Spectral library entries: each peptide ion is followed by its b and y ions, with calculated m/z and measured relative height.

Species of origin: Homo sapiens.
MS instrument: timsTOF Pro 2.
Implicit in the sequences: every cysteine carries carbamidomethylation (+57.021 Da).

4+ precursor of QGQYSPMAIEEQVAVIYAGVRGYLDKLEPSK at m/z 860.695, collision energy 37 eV
314.146|45 b3+
331.198|91 y3+
460.240|75 y4+
477.209|56 b4+
564.241|100 b5+
653.362|71 y11++
661.294|57 b6+
701.419|66 y6+
702.896|87 y12++
731.407|100 y13++
766.925|41 y14++
792.334|41 b7+
816.446|35 y7+
848.457|85 y15++
863.372|96 b8+
904.999|59 y16++
954.533|92 y17++
976.456|45 b9+
990.052|78 y18++
1039.586|59 y19++
1103.615|88 y20++
1105.498|43 b10+
1149.615|59 y10+
1168.136|90 y21++
1232.658|34 y22++
1289.200|39 y23++
1324.718|98 y24++
1362.599|53 b12+

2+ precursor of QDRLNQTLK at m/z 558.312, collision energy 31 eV
361.245|75 y3+
400.194|45 b3+
627.321|100 b5+
716.430|41 y6+
755.379|44 b6+
856.427|18 b7+
969.511|50 b8+

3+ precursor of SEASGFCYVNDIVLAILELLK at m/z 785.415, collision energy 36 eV
373.281|34 y3+
502.324|33 y4+
506.344|47 y9++
728.492|100 y6+
739.272|41 b7+
799.529|37 y7+
808.487|56 y14++
888.502|36 y15++
902.335|28 b8+
912.613|29 y8+
1001.403|42 b9+
1011.681|51 y9+
1124.765|9 y10+
1230.473|37 b11+
1343.557|37 b12+
1353.835|37 y12+
1442.626|28 b13+
1615.967|39 y14+

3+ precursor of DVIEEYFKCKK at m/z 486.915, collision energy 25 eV
215.103|9 b2+
275.208|4 y2+
355.705|3 y5++
435.238|15 y3+
437.236|11 y6++
501.758|5 y7++
563.333|10 y4+
566.279|38 y8++
622.821|100 y9++
672.355|5 y10++
710.402|20 y5+
873.465|20 y6+
1002.508|24 y7+
1131.550|14 y8+

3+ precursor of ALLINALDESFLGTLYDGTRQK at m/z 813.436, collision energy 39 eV
298.213|84 b3+
525.340|22 b5+
532.320|30 y4+
569.796|73 y10++
589.342|38 y5+
596.377|53 b6+
699.872|79 y12++
704.369|61 y6+
709.461|6 b7+
743.388|52 y13++
807.910|45 y14++
824.488|39 b8+
865.423|79 y15++
867.432|63 y7+
921.965|83 y16++
957.484|66 y17++
980.516|84 y8+
1014.505|100 y18++
1040.562|42 b10+
1071.047|73 y19++
1082.568|27 b20++
1127.589|67 y20++
1138.585|56 y10+
1146.597|59 b21++
1251.669|35 y11+
1357.736|21 b13+
1485.770|33 y13+

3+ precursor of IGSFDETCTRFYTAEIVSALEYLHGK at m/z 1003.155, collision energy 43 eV
258.145|72 b3+
341.193|98 y3+
454.277|95 y4+
520.240|51 b5+
584.259|11 b10++
715.388|100 y13++
746.383|27 y6+
750.330|72 b7+
847.443|61 y15++
859.467|8 y7+
889.888|36 b15++
930.504|100 y8+
946.430|99 b16++
995.964|95 b17++
999.028|9 y17++
1017.536|70 y9+
1116.605|37 y10+
1229.689|43 y11+
1244.612|37 y21++
1302.126|62 y22++
1314.578|60 b11+
1358.731|17 y12+
1429.769|62 y13+
1649.726|9 b14+